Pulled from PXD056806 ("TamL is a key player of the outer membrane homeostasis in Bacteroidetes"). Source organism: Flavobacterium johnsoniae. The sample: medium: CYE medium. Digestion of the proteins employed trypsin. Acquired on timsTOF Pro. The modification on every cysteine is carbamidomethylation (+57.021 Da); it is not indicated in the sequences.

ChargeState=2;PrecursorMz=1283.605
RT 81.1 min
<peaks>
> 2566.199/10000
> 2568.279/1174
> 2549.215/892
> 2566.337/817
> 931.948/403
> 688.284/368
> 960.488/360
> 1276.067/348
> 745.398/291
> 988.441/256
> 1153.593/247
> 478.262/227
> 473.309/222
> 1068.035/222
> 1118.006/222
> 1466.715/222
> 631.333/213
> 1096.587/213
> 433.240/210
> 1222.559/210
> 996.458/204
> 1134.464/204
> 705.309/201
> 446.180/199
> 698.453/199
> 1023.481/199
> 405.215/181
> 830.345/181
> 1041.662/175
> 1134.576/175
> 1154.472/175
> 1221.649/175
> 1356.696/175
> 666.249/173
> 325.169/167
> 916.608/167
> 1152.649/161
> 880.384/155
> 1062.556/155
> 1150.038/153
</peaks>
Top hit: DGIFANSPWIDENFN[Deamidated]TIQAWAR
Match probability: 20%
Alternative assignments: DGIFANSPWIDENFNTIQ[Deamidated]AWAR, probability 15%
Ions assigned, taking the likeliest candidate: y5 631.333; y8 960.488; b7 705.309; b9 988.441; y17-NH3^2 1023.481; b7-NH3 688.284; precursor 2566.199